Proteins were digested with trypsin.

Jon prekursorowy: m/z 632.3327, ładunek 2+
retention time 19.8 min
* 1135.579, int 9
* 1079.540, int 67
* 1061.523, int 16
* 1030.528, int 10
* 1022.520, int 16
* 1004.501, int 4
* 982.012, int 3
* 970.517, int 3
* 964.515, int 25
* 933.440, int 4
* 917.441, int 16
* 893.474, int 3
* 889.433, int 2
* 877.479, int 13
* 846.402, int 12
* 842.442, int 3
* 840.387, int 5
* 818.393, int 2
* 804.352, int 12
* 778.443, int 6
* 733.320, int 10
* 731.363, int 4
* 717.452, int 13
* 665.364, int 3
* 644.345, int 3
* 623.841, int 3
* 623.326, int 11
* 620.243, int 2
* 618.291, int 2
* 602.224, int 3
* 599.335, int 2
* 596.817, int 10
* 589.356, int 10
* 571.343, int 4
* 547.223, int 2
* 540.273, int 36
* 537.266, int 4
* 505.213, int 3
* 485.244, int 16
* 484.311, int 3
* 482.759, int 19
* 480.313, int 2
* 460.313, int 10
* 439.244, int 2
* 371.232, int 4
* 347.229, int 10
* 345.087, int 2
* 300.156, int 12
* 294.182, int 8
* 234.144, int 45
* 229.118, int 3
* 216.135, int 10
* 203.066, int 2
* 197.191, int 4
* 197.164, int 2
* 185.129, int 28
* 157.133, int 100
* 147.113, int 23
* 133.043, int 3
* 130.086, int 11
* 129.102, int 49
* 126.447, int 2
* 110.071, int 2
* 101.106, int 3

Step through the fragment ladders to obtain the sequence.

The precursor's neutral mass is 1262.651 Da, given m/z 632.3327 and charge 2+.

Stepping through the y ions from the C-terminus, beginning from water plus a proton (19.018):
y1 147.113: +128.095 = K
y2 234.144: +87.031 = S
y3 347.229: +113.085 = L/I
y4 460.313: +113.084 = L/I
y5 589.356: +129.043 = E
y6 717.452: +128.096 = K
y7 877.479: +160.027 = C(+57.02)
y8 964.515: +87.036 = S
y9 1079.540: +115.025 = D
The last y ion falls 184.12 short of MH+, which corresponds to maybe A + L/I; order not shown

b-ion series, N-terminus onward, starting at 1.007 (a proton):
b2 185.129: +184.122 = maybe A + L/I; order not shown
b3 300.156: +115.027 = D
b5 547.223: +247.067 = maybe C(+57.02) + S; order not shown
b7 804.352: +257.129 = maybe A + W, or E + K, or R + T; order not shown
b8 917.441: +113.089 = L/I
b9 1030.528: +113.087 = L/I
From the last b ion to the whole peptide (MH+, less water): 215.12 = maybe K + S; order not shown

These singly charged ions give only part of the sequence: [gap 184.122]DSC(+57.02)KELLSK. Each L may be isoleucine.

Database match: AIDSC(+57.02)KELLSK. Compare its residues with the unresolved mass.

184.122 Da is AI, whose residues add up to 184.121.
The peptide's calculated mass is 1262.654 Da.

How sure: 99%
Matched peaks: 147.113 y1 | 234.144 y2 | 347.229 y3 | 460.313 y4 | 589.356 y5 | 717.452 y6 | 877.479 y7 | 439.244 y7^2 | 964.515 y8 | 482.759 y8^2 | 1079.540 y9 | 540.273 y9^2 | 596.817 y10^2 | 185.129 b2 | 300.156 b3 | 547.223 b5 | 804.352 b7 | 917.441 b8 | 1030.528 b9 | 129.102 y1-H2O | 130.086 y1-NH3 | 216.135 y2-H2O | 571.343 y5-H2O | 1061.523 y9-H2O | 157.133 a2 | 623.326 precursor-H2O^2 | 203.066 int. DS | 229.118 int. ID | 484.311 int. KELL | 101.106 Imm-K | 133.043 Imm-C(cam)
Likely also present: KIEDLKNEFK, charge 2, m/z 632.35; its peaks: 294.182 y2 | 371.232 b3 | 537.266 y4 | 665.364 y5 | 778.443 y6 | 893.474 y7 | 970.517 b8 | 1022.520 y8